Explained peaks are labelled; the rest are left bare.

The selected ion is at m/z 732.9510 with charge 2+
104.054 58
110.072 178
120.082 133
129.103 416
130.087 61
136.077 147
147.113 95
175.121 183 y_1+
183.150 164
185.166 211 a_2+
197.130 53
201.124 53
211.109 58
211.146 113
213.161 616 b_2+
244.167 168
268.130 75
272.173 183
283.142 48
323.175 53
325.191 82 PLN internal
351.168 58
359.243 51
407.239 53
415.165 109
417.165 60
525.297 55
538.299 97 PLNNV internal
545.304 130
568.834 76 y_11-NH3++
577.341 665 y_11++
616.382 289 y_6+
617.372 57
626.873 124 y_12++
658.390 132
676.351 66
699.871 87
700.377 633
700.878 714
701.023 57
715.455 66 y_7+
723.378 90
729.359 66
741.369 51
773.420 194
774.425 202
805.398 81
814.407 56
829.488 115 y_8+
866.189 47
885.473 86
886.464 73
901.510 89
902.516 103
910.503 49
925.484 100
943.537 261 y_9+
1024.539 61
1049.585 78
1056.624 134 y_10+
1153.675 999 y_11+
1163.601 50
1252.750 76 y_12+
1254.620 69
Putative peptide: VLVPLNNVGTLGLR
Certainty: 0.99
Calculated monoisotopic mass: 1463.8824 Da; Precursor error: +3.4 ppm; Share of listed intensity explained: 40%; Protein match: CarD-like/TRCF domain protein (DEACI_0695, A0A8S0XAL2); Position in protein: 45-58; Species: Acididesulfobacillus acetoxydans; Measured neutral mass: 1463.887 Da

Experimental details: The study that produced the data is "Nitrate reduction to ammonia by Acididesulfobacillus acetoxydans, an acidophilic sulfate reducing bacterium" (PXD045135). The sample was taken from Acididesulfobacillus acetoxydans. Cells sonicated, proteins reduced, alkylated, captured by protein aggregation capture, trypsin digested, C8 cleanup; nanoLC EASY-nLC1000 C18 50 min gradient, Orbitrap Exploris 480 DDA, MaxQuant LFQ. Recorded for this sample: strain: DSM 29876; material: cells; medium: anoxic basal medium with glycerol and yeast extract; time: mid-exponential phase; treatment: nitrate as electron acceptor (20 mM nitrate). Digestion enzyme: trypsin. For these measurements the instrument was Orbitrap Exploris 480 and fragmentation was done by HCD.